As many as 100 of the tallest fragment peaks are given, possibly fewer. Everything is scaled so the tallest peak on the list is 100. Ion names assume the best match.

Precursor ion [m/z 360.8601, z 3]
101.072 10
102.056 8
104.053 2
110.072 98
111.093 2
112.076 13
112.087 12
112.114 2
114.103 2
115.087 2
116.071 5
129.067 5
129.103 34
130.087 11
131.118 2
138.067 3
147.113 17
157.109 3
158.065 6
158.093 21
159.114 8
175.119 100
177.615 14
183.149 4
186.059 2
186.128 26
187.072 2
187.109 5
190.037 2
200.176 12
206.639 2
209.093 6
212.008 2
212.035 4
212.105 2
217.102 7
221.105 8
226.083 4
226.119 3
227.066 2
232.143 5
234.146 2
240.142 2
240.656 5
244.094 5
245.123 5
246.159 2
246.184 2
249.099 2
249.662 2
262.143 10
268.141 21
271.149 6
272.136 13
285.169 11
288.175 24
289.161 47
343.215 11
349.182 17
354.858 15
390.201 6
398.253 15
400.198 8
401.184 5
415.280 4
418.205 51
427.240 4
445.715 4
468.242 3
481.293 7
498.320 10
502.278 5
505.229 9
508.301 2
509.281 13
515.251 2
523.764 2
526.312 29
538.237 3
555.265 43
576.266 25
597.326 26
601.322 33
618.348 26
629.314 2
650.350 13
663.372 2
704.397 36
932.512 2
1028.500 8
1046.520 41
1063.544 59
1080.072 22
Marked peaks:
- y1, 175.119
- y2, 289.161
- y3, 418.205
- y4, 555.265
- b2, 285.169
- b3, 398.253
- b4, 526.312
- b5, 663.372
- y1-H2O, 157.109
- y1-NH3, 158.093
- y2-NH3, 272.136
- y3-H2O, 400.198
- y3-NH3, 401.184
- y4-NH3, 538.237
- y6-NH3 2+, 390.201
- y7-NH3 2+, 468.242
- b2-NH3, 268.141
- b4-H2O, 508.301
- b4-NH3, 509.281
- a1, 101.072
- a4, 498.320
- parent-H2O 3+, 354.858
- int(EN-H2O), 226.083
- int(EN), 244.094
- imm. E, 102.056
- imm. H, 110.072
- imm. R-NH3, 112.087
Call: QRLQHENR
ID confidence: 99%
Runners-up: nothing close
PTMs: none
Formula: C43H73N19O14
Calculated monoisotopic mass: 1079.5584 Da
Precursor error: +0.0 ppm
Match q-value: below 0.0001
Precursor neutral mass: 1079.558 Da
Residues the ladder does not order: Q1-R2

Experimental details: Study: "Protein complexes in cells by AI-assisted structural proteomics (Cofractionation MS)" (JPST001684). The sample was prepared from Bacillus subtilis subsp. subtilis str. 168. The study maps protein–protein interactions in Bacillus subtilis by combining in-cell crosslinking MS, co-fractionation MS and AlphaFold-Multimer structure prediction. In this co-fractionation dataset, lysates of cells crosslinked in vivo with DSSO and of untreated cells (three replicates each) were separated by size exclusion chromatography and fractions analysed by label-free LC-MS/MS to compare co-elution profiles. Sample conditions: strain: 168. Proteolysis: trypsin. Instrument = Q Exactive.